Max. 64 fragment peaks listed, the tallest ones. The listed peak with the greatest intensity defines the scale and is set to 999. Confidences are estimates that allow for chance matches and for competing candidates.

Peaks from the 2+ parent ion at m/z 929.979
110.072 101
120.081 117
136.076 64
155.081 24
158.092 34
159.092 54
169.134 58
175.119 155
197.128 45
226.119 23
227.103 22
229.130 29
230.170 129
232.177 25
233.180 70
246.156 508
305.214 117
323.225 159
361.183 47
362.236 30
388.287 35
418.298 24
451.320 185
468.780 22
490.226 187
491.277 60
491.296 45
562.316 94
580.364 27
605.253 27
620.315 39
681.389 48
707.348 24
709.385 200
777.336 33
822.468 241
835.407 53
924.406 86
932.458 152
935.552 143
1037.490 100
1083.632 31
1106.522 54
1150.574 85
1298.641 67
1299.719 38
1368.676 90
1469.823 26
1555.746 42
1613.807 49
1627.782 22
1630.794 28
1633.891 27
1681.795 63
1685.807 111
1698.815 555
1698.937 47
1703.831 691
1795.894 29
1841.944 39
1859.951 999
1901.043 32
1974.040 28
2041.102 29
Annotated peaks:
- 175.119: y1 +R
- 246.156: y2 +A
- 361.183: y3 +D
- 490.226: y4 +E
- 605.253: y5 +D
- 777.336: y7 +AT
- 924.406: y8 +F
- 1037.490: y9 +I
- 1150.574: y10 +I
- 1368.676: y12 +AF
- 362.236: b1 +(tmtpro)-G
- 491.277: b2 +E
- 562.316: b3 +A
- 709.385: b4 +F
- 822.468: b5 +I
- 935.552: b6 +I
- 1613.807: b12
- 158.092: y1-NH3
- 229.130: y2-NH3
- 681.389: a4
- 120.081: immonium F
- 305.214: intact tag
Possible sequences:
1. (tmtpro)-GEAFIIFATDEDAR 99%
PTMs: a TMTpro tag on the N-terminus; Calculated monoisotopic mass: 1857.9433 Da; Explained intensity: 36%; Cleavages seen: 12 of 13; Observed mass: 1857.943 Da; Order not shown by the fragments: A8-T9

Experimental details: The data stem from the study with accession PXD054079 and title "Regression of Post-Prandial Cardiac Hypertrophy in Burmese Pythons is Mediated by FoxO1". Sample origin: Python bivittatus. Conditions of this sample: material: heart ventricle tissue; mixed: pooled feeding timepoints (TMT multiplex). Protease for the digest: trypsin. For these measurements the instrument was Q Exactive HF-X. Fragment m/z values are singly charged equivalents where a charge could be assigned, and as recorded otherwise.